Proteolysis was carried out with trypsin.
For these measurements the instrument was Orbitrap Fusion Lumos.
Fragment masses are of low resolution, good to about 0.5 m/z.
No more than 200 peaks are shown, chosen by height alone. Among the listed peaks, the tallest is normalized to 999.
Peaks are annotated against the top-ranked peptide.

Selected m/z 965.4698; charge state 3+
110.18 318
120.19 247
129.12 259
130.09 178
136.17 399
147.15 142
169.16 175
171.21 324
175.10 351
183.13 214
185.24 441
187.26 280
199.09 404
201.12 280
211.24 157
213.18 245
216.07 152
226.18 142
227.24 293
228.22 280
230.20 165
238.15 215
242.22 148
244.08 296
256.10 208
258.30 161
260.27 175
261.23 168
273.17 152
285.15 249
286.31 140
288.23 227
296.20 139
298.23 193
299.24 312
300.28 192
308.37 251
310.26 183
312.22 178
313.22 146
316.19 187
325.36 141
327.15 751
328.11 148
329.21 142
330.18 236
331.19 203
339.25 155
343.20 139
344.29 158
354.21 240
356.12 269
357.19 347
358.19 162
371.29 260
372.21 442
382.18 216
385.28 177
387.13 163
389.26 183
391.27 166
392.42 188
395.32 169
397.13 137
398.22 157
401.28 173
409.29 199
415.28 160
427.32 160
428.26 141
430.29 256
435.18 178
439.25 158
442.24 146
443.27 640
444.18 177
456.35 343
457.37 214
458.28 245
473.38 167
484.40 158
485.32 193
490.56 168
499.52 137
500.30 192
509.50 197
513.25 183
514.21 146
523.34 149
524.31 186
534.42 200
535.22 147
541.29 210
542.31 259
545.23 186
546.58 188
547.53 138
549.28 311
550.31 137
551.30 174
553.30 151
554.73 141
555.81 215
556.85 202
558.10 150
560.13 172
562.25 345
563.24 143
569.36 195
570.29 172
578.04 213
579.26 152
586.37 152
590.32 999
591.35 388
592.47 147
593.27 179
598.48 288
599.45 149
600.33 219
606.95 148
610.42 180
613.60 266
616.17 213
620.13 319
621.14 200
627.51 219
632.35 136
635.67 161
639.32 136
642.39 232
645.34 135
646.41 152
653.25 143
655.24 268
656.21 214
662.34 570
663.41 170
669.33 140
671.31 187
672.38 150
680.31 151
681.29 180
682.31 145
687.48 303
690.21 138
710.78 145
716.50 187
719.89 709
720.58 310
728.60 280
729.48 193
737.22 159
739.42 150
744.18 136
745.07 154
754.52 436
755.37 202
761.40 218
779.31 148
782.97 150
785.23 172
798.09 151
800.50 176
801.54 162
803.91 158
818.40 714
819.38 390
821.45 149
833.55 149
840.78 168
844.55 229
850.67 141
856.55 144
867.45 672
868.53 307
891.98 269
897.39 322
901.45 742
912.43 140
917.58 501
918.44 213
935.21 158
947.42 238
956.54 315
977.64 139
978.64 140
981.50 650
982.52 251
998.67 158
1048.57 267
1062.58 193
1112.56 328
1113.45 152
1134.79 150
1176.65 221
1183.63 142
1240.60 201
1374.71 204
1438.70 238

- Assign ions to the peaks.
  110.18 imm. H, 136.17 imm. Y, 175.10 y1, 288.23 y2, 372.21 b3, 435.18 y3, 443.27 b4, 444.18 b4 isotope, 549.28 y4, 550.31 y4 isotope, 590.32 b5, 591.35 b5 isotope, 645.34 y5-NH3, 662.34 y5, 663.41 y5 isotope, 669.33 b6-H2O, 719.89 y13 2+, 761.40 y6, 818.40 y7, 819.38 y7 isotope, 856.55 b17 2+, 891.98 y17 2+ or b18 2+, 897.39 b8, 981.50 y8, 982.52 y8 isotope, 1112.56 y9 or b10, 1183.63 y10, 1240.60 y11, 1438.70 y13

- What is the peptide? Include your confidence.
  AYHAFPPLTNSAGEPTGAMYGVLNM(+15.99)LR (prob. 0.99)

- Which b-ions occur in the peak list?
  b3, b4, b5, b8 and b17.

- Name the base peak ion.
  The peak at m/z 590.32 comes from b5, that is, the first 5 residues (AYHAF), charge 1+.

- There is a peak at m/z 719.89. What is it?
  The peak at m/z 719.89 is the ion y13 2+, which here means the last 13 residues (PTGAMYGVLNMLR), charge 2+.